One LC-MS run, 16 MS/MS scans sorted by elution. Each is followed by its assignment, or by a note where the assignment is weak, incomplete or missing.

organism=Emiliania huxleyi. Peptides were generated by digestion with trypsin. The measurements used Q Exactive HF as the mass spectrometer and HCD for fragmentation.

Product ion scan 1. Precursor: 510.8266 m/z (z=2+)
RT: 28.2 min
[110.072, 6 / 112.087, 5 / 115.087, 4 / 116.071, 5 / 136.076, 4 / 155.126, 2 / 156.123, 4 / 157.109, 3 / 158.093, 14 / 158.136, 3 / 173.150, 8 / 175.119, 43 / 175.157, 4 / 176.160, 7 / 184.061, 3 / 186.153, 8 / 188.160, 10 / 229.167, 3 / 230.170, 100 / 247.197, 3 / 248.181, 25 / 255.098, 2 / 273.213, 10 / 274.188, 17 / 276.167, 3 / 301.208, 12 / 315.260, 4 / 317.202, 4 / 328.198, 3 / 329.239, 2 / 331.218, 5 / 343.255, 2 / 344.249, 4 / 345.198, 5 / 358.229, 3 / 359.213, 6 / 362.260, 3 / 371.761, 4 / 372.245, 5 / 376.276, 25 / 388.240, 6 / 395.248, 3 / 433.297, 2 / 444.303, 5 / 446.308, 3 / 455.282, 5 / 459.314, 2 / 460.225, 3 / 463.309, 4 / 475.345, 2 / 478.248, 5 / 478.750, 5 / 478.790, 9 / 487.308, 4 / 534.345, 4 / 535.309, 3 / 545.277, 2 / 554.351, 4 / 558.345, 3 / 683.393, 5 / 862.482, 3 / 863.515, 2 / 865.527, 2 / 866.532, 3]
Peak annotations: none
Ranked matches: no peptide assigned

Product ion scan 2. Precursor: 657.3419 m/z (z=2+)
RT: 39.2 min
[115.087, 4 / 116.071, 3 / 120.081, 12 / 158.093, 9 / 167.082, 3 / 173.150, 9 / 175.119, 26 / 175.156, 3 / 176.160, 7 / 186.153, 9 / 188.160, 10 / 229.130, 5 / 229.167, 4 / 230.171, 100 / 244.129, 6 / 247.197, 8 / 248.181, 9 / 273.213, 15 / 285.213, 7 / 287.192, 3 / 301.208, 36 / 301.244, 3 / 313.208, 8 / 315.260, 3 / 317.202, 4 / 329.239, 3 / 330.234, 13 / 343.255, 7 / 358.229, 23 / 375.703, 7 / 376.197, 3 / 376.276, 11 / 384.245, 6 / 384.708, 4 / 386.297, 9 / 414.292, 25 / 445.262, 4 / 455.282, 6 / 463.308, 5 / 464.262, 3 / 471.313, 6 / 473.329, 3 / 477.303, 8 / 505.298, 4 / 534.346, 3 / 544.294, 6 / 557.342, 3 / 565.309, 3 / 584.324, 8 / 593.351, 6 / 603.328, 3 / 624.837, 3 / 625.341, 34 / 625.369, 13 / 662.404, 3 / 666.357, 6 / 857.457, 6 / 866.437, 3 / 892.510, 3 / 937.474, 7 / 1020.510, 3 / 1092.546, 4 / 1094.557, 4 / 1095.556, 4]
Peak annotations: 175.12 is y1, 464.26 is y4, 565.31 is y5, 666.36 is y6, 866.44 is y8, 937.47 is y9, 158.09 is y1-NH3, 229.13 is y2-NH3, 376.20 is y3-NH3, 384.25 is b2-CH4SO, 455.28 is b3-CH4SO, 584.32 is b4-CH4SO, 857.46 is b7-CH4SO, 625.34 is precursor-CH4SO^2+, 120.08 is immonium F, 230.17 is intact tag
Ranked matches:
#1 [TMT6plex]-M[Oxidation]AAETTAFAR [good]

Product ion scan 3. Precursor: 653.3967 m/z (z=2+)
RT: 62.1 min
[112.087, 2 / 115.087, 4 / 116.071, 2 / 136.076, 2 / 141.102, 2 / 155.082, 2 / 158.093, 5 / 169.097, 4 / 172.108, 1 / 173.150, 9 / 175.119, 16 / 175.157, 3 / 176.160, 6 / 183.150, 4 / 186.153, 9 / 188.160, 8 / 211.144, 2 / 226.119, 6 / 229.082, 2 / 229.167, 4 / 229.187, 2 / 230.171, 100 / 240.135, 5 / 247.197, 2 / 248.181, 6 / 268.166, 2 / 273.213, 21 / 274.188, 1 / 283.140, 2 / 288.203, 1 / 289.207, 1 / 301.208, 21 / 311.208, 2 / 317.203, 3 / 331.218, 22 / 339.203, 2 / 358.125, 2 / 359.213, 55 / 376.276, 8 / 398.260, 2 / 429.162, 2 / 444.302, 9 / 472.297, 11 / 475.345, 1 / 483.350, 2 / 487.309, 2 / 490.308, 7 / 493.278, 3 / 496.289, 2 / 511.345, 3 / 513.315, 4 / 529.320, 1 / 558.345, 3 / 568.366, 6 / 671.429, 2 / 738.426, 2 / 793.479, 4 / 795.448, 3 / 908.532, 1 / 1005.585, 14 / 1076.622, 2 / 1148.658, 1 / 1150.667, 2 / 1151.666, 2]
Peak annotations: 175.12 is y1, 274.19 is y2, 513.32 is y5, 738.43 is y7, 795.45 is y8, 908.53 is y9, 1005.59 is y10, 301.21 is b1, 398.26 is b2, 511.35 is b3, 568.37 is b4, 793.48 is b6, 158.09 is y1-NH3, 496.29 is y5-NH3, 273.21 is a1, 483.35 is a3, 240.14 is internal PAA, 268.17 is internal PLG, 283.14 is internal GPQ, 339.20 is internal PAAV, 493.28 is internal PLGPQ, 112.09 is immonium R-NH3, 230.17 is intact tag
Ranked matches:
#1 [TMT6plex]-APLGPQPAAVR [good]

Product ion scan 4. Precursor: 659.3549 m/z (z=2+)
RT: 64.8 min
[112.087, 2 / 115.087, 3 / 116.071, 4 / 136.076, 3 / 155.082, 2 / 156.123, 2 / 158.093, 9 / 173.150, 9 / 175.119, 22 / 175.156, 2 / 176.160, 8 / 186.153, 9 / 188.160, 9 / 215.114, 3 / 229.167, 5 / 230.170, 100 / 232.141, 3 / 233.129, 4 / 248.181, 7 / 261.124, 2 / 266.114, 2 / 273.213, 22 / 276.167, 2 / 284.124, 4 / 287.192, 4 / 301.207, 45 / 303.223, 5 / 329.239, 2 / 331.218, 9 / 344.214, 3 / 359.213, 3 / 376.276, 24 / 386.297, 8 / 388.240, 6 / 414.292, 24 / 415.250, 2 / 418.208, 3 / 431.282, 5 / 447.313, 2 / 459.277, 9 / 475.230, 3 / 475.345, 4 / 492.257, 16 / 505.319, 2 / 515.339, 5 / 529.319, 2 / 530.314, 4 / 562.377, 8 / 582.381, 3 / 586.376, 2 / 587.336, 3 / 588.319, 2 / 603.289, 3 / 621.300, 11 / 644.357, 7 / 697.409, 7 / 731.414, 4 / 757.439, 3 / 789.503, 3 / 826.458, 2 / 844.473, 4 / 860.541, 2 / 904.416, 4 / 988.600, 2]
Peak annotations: 175.12 is y1, 492.26 is y4, 621.30 is y5, 904.42 is y8, 301.21 is b1, 414.29 is b2, 582.38 is b4, 697.41 is b5, 826.46 is b6, 158.09 is y1-NH3, 418.21 is y3-NH3, 475.23 is y4-NH3, 603.29 is y5-H2O, 273.21 is a1, 386.30 is a2, 284.12 is internal PAD, 112.09 is immonium R-NH3, 136.08 is immonium Y, 230.17 is intact tag
Ranked matches:
#1 [TMT6plex]-ALPADEGPYR [good]
Probably mixed in: [TMT6plex]-TGAAGGISVK[TMT6plex]/2 at m/z 659.91, with 376.28 is y1, 388.24 is b2, 459.28 is b3, 475.35 is y2, 530.31 is b4, 562.38 is y3, 587.34 is b5, 644.36 is b6, 757.44 is b7, 789.50 is y6, 844.47 is b8, 860.54 is y7, 988.60 is y9

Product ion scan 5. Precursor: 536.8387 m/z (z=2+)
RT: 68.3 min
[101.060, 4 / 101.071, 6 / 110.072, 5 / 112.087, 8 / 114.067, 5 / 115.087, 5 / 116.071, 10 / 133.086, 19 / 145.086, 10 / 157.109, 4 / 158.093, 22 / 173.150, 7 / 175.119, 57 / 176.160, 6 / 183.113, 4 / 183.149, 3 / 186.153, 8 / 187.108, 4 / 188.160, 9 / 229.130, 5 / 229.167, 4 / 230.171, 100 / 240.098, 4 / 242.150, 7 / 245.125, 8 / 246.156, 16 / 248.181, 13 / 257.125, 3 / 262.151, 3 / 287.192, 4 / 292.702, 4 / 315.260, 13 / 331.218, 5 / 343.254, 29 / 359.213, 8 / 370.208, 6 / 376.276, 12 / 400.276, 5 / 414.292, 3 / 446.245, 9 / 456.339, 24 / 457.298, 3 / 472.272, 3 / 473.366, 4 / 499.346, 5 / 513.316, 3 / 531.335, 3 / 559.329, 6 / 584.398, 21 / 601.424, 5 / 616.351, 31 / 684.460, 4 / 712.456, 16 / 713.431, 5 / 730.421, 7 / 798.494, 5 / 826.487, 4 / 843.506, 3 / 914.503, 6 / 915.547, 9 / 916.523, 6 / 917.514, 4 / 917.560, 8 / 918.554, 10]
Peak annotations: 175.12 is y1, 262.15 is y2, 730.42 is y6, 343.25 is b1, 456.34 is b2, 584.40 is b3, 712.46 is b4, 157.11 is y1-H2O, 158.09 is y1-NH3, 245.13 is y2-NH3, 315.26 is a1, 684.46 is a4, 370.21 is internal LQQ, 101.07 is immonium Q, 112.09 is immonium R-NH3, 230.17 is intact tag
Ranked matches:
#1 [TMT6plex]-LLQQVSR [fair]

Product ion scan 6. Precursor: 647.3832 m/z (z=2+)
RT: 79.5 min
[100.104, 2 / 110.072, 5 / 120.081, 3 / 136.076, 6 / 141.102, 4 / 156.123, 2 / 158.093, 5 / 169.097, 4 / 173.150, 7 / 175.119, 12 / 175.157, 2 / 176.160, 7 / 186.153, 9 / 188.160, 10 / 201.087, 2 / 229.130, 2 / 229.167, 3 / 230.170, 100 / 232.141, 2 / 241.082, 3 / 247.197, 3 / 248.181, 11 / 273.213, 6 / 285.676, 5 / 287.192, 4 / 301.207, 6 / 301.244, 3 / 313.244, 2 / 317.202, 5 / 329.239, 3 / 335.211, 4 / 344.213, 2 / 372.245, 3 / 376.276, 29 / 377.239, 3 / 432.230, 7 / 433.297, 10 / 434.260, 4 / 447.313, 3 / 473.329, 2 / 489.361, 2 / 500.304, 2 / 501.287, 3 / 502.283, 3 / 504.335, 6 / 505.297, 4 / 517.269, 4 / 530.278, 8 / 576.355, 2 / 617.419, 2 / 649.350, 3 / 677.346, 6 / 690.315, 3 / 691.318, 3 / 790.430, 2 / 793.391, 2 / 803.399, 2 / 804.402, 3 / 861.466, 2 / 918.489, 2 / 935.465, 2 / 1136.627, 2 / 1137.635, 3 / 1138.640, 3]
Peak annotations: 376.28 is y1, 576.36 is y3, 377.24 is b1, 434.26 is b2, 505.30 is b3, 918.49 is b7, 120.08 is immonium F, 230.17 is intact tag
Ranked matches:
#1 [TMT6plex]-FGAVNAEK[TMT6plex] [speculative]

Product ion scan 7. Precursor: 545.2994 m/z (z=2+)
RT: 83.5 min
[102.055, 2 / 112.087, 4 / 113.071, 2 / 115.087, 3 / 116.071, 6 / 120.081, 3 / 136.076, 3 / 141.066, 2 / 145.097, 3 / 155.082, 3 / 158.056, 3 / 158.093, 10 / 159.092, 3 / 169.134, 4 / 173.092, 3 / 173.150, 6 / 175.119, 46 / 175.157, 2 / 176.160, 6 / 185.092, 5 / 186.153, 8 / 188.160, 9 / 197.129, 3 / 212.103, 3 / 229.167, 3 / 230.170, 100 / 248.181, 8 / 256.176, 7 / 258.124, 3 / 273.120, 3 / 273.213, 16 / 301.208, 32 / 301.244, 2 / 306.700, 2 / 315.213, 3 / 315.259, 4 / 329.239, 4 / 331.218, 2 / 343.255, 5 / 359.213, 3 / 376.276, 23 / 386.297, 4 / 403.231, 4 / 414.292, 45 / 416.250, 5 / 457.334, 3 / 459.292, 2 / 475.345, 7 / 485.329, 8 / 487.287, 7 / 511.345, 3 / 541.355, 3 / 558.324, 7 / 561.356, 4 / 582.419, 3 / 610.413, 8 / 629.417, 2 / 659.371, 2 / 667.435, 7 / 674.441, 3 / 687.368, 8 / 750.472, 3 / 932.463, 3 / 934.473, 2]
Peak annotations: none
Ranked matches: no reliable match

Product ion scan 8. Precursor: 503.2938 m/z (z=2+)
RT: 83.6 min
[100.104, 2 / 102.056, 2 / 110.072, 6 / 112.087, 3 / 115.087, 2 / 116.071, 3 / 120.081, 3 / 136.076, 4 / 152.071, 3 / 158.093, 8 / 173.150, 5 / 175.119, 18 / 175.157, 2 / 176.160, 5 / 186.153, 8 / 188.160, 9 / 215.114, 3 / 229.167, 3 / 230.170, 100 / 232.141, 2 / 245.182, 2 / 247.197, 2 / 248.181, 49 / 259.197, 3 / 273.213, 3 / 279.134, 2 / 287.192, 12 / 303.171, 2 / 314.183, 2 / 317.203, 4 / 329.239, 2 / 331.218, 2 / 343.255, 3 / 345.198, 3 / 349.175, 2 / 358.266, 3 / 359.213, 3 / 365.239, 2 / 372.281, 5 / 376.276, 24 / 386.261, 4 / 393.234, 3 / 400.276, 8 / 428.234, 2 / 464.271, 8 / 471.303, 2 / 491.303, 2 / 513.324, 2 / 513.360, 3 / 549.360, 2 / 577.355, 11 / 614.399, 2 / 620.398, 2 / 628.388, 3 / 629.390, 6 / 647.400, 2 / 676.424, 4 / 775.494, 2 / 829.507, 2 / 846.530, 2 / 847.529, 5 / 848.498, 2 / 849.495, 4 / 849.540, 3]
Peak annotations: none
Ranked matches: none found

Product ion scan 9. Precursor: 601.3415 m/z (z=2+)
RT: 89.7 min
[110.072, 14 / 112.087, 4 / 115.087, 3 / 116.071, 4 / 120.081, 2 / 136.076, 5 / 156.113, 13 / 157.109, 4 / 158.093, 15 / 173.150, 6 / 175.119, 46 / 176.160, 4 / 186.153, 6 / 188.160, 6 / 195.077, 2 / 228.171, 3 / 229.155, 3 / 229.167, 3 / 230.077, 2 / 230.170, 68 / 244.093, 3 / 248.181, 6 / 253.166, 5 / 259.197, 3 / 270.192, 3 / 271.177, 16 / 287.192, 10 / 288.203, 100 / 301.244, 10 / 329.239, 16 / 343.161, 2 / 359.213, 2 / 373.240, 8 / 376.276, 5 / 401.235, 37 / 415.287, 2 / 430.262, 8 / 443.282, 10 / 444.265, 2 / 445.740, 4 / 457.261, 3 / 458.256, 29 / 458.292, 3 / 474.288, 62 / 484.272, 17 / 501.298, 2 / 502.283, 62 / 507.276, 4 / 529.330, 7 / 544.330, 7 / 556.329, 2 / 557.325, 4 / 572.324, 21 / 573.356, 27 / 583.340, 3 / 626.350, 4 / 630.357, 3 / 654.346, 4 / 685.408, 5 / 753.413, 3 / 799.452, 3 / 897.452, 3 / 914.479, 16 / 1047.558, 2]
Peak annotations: 175.12 is y1, 288.20 is y2, 630.36 is y5, 329.24 is b1, 443.28 is b2, 572.32 is b3, 685.41 is b4, 799.45 is b5, 914.48 is b6, 157.11 is y1-H2O, 158.09 is y1-NH3, 270.19 is y2-H2O, 271.18 is y2-NH3, 897.45 is b6-NH3, 301.24 is a1, 415.29 is a2, 544.33 is a3, 343.16 is internal LND, 112.09 is immonium R-NH3, 230.17 is intact tag
Ranked matches:
#1 [TMT6plex]-VNELNDLR [good]

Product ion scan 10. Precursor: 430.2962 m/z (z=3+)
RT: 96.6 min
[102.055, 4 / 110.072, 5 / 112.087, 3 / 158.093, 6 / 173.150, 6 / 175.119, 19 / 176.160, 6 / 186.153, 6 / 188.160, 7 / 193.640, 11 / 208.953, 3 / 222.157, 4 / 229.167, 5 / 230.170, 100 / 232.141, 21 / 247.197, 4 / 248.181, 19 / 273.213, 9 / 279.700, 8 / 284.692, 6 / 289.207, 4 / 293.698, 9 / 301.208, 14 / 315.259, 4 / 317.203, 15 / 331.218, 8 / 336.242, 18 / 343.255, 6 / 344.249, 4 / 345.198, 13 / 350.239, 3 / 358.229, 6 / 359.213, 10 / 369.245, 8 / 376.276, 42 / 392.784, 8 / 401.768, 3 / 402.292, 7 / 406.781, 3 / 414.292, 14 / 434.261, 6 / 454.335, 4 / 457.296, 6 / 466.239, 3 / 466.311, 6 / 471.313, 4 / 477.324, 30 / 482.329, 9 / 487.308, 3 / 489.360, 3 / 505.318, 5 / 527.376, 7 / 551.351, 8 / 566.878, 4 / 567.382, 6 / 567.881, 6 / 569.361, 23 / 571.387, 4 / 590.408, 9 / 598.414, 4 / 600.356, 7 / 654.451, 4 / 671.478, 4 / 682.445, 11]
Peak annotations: 376.28 is y1, 477.32 is y2, 590.41 is y3, 193.64 is b1^2+, 293.70 is b3^2+, 350.24 is b4^2+, 406.78 is b5^2+, 482.33 is b2-NH3, 569.36 is b3-NH3, 284.69 is b3-H2O^2+, 682.45 is b4-NH3, 112.09 is immonium R-NH3, 230.17 is intact tag
Ranked matches:
#1 [TMT6plex]-RLSLLTK[TMT6plex] [fair]

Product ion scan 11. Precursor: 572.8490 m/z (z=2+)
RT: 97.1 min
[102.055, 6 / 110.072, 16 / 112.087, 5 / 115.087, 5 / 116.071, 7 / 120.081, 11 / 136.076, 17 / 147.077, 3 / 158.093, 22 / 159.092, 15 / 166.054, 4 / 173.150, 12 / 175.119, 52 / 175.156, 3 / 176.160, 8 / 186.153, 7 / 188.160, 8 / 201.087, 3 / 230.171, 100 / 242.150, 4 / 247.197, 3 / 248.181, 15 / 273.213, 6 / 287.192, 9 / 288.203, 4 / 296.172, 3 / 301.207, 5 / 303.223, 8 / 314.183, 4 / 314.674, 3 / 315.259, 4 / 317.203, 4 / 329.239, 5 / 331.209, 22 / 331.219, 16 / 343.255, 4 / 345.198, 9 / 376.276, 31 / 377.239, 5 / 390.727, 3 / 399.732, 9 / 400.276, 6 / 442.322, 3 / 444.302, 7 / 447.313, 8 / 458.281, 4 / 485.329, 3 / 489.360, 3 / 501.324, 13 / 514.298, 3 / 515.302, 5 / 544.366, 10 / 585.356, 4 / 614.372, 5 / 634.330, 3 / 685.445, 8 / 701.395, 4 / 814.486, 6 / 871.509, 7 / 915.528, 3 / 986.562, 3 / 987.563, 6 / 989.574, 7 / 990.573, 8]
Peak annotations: 175.12 is y1, 331.21 is y3, 701.40 is y7, 331.22 is b1, 444.30 is b2, 501.32 is b3, 685.45 is b5, 814.49 is b6, 871.51 is b7, 158.09 is y1-NH3, 314.18 is y3-NH3, 303.22 is a1, 242.15 is internal LGA, 102.06 is immonium E, 112.09 is immonium R-NH3, 230.17 is intact tag
Ranked matches:
#1 [TMT6plex]-TLGALEGVR [good]

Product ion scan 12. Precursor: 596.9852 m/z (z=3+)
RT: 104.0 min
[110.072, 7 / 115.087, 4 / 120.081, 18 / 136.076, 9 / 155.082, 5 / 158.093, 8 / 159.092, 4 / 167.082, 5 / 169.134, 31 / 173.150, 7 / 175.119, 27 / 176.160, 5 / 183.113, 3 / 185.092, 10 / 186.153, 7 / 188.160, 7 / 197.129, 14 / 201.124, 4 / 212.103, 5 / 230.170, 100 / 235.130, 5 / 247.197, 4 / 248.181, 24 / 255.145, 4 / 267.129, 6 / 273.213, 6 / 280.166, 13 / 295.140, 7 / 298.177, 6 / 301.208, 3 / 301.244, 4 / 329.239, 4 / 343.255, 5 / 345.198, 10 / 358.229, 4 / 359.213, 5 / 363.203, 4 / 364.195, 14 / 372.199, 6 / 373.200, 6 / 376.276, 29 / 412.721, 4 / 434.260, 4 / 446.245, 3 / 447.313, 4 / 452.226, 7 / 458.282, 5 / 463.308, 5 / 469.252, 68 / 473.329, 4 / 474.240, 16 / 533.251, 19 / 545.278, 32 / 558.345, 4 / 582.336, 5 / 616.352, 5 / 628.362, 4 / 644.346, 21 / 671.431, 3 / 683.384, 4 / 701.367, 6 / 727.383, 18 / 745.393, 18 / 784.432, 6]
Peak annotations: 175.12 is y1, 533.25 is y5, 267.13 is y5^2+, 345.20 is b1, 474.24 is b2, 545.28 is b3, 644.35 is b4, 745.39 is b5, 158.09 is y1-NH3, 372.20 is y4-CH4SO, 469.25 is y5-CH4SO, 235.13 is y5-CH4SO^2+, 582.34 is y6-CH4SO, 683.38 is y7-CH4SO, 784.43 is y8-CH4SO, 727.38 is b5-H2O, 446.25 is a2, 616.35 is a4, 212.10 is internal PGG, 280.17 is internal VTP-H2O, 298.18 is internal VTP, 230.17 is intact tag
Ranked matches:
#1 [TMT6plex]-DEAVTPVTTLPGGM[Oxidation]R [good]

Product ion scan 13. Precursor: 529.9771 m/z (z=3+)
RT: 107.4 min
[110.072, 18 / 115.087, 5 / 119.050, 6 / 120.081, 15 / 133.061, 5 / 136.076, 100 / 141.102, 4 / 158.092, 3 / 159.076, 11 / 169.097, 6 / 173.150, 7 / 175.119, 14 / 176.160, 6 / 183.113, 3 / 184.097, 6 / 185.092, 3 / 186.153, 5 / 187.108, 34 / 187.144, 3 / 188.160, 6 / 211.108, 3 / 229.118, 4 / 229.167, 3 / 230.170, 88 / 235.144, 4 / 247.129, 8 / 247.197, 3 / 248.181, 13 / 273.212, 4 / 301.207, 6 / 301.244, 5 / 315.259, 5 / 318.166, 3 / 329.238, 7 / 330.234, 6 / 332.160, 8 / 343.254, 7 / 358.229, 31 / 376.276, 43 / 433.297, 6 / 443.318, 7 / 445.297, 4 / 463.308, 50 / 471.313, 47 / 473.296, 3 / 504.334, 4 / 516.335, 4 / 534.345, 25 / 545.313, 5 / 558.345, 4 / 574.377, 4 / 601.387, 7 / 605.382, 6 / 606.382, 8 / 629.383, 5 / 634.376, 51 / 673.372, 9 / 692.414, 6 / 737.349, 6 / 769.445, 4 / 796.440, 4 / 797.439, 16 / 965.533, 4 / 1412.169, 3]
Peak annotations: 376.28 is y1, 463.31 is y2, 534.35 is y3, 605.38 is y4, 692.41 is y5, 358.23 is b1, 471.31 is b2, 634.38 is b3, 797.44 is b4, 445.30 is y2-H2O, 516.34 is y3-H2O, 965.53 is b6-H2O, 330.23 is a1, 443.32 is a2, 606.38 is a3, 769.45 is a4, 159.08 is internal SA, 169.10 is internal VS-H2O, 187.11 is internal VS, 136.08 is immonium Y, 230.17 is intact tag
Ranked matches:
#1 [TMT6plex]-QIYYVSAASK[TMT6plex] [firm]

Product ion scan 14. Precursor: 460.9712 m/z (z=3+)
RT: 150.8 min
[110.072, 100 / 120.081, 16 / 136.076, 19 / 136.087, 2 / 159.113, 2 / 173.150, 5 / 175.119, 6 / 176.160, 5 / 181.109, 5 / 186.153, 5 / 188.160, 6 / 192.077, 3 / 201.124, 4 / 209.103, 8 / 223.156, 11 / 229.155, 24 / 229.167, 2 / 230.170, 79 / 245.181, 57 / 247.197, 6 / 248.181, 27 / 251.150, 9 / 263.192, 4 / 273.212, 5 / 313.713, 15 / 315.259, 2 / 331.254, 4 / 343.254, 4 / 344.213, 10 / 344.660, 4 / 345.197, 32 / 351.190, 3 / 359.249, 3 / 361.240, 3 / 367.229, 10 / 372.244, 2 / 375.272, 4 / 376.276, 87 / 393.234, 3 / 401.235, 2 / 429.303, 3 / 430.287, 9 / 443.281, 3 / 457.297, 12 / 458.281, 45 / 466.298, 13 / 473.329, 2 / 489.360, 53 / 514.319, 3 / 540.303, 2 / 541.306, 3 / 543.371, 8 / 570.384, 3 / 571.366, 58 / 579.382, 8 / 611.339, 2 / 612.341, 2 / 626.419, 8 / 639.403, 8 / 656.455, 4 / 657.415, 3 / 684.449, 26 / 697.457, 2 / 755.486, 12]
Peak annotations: 376.28 is y1, 489.36 is y2, 245.18 is y2^2+, 626.42 is y3, 313.71 is y3^2+, 697.46 is y4, 345.20 is b1, 458.28 is b2, 571.37 is b3, 684.45 is b4, 755.49 is b5, 359.25 is y1-NH3, 430.29 is a2, 543.37 is a3, 656.46 is a4, 181.11 is internal AH-CO, 209.10 is internal AH, 223.16 is internal HL-CO, 251.15 is internal HL, 110.07 is immonium H, 230.17 is intact tag
Ranked matches:
#1 [TMT6plex]-DLLLAHLK[TMT6plex] [good]

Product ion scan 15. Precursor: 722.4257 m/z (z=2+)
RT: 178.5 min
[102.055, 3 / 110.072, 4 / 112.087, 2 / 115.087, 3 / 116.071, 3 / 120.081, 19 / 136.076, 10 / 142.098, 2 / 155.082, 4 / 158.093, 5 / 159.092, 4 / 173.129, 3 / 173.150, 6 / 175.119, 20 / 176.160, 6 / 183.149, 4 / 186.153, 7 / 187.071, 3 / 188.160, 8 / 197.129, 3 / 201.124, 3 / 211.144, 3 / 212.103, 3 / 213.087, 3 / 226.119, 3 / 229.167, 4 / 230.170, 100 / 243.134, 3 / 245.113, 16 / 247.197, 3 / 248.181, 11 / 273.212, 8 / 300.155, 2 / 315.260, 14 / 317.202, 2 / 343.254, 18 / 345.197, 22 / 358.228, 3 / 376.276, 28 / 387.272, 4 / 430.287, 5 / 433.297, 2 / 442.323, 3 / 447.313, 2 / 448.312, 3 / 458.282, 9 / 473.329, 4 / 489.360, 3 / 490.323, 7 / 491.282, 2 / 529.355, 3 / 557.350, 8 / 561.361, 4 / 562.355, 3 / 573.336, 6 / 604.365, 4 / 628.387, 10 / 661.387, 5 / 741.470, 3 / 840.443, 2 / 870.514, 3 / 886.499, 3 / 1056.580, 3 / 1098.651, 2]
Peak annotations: 175.12 is y1, 387.27 is y3, 573.34 is y5, 886.50 is y8, 1098.65 is y10, 345.20 is b1, 458.28 is b2, 557.35 is b3, 628.39 is b4, 741.47 is b5, 870.51 is b6, 1056.58 is b8, 158.09 is y1-NH3, 317.20 is a1, 430.29 is a2, 529.36 is a3, 300.16 is internal LEG, 102.06 is immonium E, 112.09 is immonium R-NH3, 230.17 is intact tag
Ranked matches:
#1 [TMT6plex]-DIVALEGEIVR picked at isotope +1 [good]

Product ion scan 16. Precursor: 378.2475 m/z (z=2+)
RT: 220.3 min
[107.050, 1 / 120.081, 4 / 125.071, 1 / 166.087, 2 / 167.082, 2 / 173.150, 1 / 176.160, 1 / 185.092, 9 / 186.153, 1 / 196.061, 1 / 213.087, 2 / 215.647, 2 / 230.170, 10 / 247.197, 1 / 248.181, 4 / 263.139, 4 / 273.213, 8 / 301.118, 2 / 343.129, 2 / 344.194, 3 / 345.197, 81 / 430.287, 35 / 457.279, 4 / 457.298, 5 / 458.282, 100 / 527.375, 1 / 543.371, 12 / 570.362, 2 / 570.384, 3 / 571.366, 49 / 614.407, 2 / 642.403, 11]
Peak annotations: none
Ranked matches: no peptide assigned